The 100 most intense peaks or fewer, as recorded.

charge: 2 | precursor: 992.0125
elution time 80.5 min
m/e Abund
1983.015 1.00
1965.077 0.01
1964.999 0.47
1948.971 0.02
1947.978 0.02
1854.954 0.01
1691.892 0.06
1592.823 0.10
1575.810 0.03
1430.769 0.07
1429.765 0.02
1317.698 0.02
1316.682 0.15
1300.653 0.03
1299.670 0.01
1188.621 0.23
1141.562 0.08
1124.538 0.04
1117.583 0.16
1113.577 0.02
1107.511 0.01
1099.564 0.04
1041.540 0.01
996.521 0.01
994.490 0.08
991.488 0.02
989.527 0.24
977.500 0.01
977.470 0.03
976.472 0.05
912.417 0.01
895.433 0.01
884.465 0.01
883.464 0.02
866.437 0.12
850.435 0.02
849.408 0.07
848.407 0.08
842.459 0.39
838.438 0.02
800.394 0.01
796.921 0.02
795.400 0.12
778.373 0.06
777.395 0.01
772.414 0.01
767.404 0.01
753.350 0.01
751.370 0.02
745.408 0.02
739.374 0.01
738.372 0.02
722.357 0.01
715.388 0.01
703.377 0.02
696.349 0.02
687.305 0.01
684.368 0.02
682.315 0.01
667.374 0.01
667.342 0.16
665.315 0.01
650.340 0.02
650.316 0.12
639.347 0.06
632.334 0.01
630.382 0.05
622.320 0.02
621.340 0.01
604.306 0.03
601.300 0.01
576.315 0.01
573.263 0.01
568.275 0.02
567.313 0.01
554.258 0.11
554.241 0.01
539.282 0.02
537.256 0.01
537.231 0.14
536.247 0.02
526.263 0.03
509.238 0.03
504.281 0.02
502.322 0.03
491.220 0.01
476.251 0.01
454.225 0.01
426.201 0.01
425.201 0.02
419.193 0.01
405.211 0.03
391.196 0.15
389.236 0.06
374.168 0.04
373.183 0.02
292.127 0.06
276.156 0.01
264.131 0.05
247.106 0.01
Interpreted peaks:
y2 276.156
y3 389.236
y4 502.322
y5 630.382
y6 745.408
y7 842.459
y8 989.527
y9 1117.583
y10 1188.621
y11 1316.682
y12 1429.765
y12++ 715.388
y13 1592.823
y13++ 796.921
y14 1691.892
y15 1854.954
b2 292.127
b3 391.196
b4 554.258
b5 667.342
b6 795.400
b7 866.437
b8 994.490
b9 1141.562
y9-H2O 1099.564
y13-NH3 1575.810
b3-H2O 373.183
b3-NH3 374.168
b4-H2O 536.247
b4-NH3 537.231
b5-NH3 650.316
b6-H2O 777.395
b6-NH3 778.373
b9-NH3 1124.538
a2 264.131
a4 526.263
a5 639.347
a6 767.404
a7 838.438
p 1983.015
int. YLQ 405.211
int. YVY 426.201
int. PDQL 454.225
int. YLQA 476.251
int. VYLQ 504.281
int. YVYL 539.282
int. PDQLL 567.313
int. PDQLLE 696.349
Top candidate: QYVYLQAQFPDQLLEK 0.99
Modifications: none
Elemental formula: C93H139N21O27
Theoretical neutral mass: 1982.0149 Da
Mass error: -2.3 ppm
Matched intensity: 76%
Backbone bonds with an ion: 14 of 15
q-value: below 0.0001
Neutral mass: 1982.010 Da
Order not shown by the fragments: E15-K16

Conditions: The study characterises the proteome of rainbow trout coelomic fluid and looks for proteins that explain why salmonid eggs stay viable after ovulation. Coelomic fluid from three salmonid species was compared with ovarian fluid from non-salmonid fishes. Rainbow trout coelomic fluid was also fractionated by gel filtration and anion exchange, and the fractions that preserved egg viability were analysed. The protein sample was treated with trypsin for digestion. Spectrometer: timsTOF Pro.